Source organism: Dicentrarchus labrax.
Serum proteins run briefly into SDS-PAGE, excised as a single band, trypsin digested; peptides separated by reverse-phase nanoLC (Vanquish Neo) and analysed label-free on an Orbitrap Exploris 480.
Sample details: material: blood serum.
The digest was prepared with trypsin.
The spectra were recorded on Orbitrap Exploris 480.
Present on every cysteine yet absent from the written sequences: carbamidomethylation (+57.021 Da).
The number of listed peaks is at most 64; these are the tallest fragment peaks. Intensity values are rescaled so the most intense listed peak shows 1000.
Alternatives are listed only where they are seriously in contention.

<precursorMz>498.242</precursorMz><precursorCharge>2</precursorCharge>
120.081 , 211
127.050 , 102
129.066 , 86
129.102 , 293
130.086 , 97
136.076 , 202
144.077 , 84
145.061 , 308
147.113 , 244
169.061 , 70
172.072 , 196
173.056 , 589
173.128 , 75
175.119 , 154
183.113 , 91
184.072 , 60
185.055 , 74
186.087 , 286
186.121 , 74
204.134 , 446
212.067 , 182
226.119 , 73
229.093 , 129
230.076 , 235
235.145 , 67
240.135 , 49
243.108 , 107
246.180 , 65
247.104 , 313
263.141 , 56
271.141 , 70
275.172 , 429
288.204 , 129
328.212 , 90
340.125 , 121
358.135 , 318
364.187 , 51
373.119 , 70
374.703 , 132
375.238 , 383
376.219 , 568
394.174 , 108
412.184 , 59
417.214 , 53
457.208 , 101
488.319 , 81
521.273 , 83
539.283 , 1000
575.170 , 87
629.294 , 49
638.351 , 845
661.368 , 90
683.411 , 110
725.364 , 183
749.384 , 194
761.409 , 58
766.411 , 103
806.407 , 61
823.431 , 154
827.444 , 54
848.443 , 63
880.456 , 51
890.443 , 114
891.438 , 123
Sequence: DGGQVYTAGK
Assignment confidence: very high
Competing matches: none close
PTMs: none; Molecular formula: C42H66N12O16; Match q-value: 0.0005; Measured neutral mass: 994.469 Da; Peptide ends: one end was not made by the enzyme; Order not fixed by the main ion series: none
Ions assigned:
129.07 → AG internal
129.10 → y(1)-H2O
130.09 → y(1)-NH3
136.08 → imm Y
145.06 → a(2)
147.11 → y(1)
173.06 → b(2)
186.09 → GQ internal
204.13 → y(2)
212.07 → b(3)-H2O
230.08 → b(3)
235.15 → VY-CO internal
243.11 → GGQ internal
263.14 → VY internal
275.17 → y(3)
340.13 → b(4)-H2O
358.14 → b(4)
364.19 → VYT internal
374.70 → y(7)-H2O++
376.22 → y(4)
457.21 → b(5)
521.27 → y(5)-H2O
539.28 → y(5)
638.35 → y(6)
749.38 → y(7)-NH3
766.41 → y(7)
806.41 → y(8)-NH3
823.43 → y(8)
880.46 → y(9)